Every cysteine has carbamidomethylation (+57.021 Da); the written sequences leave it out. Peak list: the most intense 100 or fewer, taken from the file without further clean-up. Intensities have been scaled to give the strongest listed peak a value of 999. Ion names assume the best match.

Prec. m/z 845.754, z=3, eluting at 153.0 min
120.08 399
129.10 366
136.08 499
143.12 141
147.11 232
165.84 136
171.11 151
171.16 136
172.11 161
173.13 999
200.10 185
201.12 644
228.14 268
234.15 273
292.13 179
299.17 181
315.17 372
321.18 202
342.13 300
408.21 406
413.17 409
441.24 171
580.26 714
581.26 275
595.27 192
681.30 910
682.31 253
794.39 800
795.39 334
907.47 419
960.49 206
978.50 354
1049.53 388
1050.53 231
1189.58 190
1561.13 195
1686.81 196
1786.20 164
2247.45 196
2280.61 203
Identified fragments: 147.11 y1, 234.15 y2, 321.18 y3, 408.21 y4, 580.26 y6, 681.30 y7, 794.39 y8, 907.47 y9, 978.50 y10, 1049.53 y11, 201.12 b2, 315.17 b3, 129.10 y1-H2O, 960.49 y10-H2O, 173.13 a2, 143.12 internal AV-CO, 171.11 internal AV, 172.11 internal QA-CO, 200.10 internal QA, 228.14 internal IN, 292.13 internal AYG, 299.17 internal AVQ, 342.13 internal PDE, 413.17 internal PDEA, 136.08 immonium Y, 581.26 y6 M+1, 682.31 y7 M+1, 795.39 y8 M+1, 1050.53 y11 M+1
Best hit: SINPDEAVAYGAAVQAAILTGDSSSK
Confidence: strong, 90%
Modifications: none | Share of listed intensity explained: 83% | Source protein: Hsp70 family chaperone (DASC09_012550, A0AAV5QHI8) | Residues: 364-389 | Order not fixed by the main ion series: S1-I2, P4-Q15, G21-D22

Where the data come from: Biological source: Saccharomycopsis capsularis. The proteins underwent trypsin digestion. Fragment spectra were generated by HCD and measured on Q Exactive.